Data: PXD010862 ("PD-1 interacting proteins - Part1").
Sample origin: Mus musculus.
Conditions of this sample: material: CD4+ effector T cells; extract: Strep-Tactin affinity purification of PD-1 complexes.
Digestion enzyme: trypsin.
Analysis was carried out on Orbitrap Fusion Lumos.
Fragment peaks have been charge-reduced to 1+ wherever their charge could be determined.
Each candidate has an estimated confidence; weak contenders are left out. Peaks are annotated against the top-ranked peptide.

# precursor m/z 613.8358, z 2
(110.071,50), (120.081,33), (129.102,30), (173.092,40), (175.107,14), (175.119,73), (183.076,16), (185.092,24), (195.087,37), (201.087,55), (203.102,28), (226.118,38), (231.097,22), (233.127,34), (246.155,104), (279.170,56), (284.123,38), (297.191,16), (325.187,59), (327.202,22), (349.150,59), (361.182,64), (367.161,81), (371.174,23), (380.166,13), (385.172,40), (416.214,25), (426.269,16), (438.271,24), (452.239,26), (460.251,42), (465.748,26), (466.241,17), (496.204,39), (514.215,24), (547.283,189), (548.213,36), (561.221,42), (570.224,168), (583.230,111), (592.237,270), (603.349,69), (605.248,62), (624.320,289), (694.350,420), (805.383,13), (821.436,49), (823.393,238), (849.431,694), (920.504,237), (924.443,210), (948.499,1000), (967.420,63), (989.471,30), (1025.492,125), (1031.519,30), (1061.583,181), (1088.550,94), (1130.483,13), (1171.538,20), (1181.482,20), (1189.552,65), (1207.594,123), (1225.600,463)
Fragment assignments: 948.499 -> b9 | 849.431 -> b8 | 624.320 -> b6 | 920.504 -> a9 | 1061.583 -> b10 | 603.349 -> y5 | 325.187 -> int PQV | 279.170 -> y2 | 110.071 -> immonium H | 821.436 -> a8 | 120.081 -> immonium F | 452.239 -> b4 | 465.748 -> b9-H2O²⁺ | 416.214 -> b8-H2O²⁺ | 438.271 -> int PQVL | 466.241 -> b9-NH3²⁺
Candidate: RASHTAPQVLF
ID confidence: 98%
Other possibilities: n/a
Chemical formula: C55H87N17O15
Error: +0.2 ppm
Matched intensity: 43%
Bonds covered: 5 of 10
From protein: Actin-related protein 2/3 complex subunit 2 (Arpc2, Q9CVB6)
Position in protein: 190-200
Organism: Mus musculus
Measured neutral mass: 1225.657 Da
Termini: one end was not made by the enzyme
Stretches of unproven order: R1-H4, T5-A6, P7-Q8